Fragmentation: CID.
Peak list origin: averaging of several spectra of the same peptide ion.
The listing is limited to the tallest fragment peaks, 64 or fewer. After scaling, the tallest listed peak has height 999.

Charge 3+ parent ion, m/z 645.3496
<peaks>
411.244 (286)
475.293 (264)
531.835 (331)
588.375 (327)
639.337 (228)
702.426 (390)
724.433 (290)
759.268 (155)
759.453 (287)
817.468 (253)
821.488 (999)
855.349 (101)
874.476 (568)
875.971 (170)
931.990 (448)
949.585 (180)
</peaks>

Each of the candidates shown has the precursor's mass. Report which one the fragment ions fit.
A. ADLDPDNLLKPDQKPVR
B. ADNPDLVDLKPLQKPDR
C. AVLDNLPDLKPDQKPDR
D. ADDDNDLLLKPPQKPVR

Selected: D, ADDDNDLLLKPPQKPVR. The number of matched b and y ions is 2 for A, 3 for B, 1 for C and 12 for D.

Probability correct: 0.99
Fragment ions: y6 at 724.43, y7 at 821.49, y7^2+ at 411.24, y8 at 949.59, y8^2+ at 475.29, y9^2+ at 531.84, y10^2+ at 588.38, y12^2+ at 702.43, y13^2+ at 759.45, y15^2+ at 874.48, y16^2+ at 931.99, b7 at 759.27, p-H2O^3+ at 639.34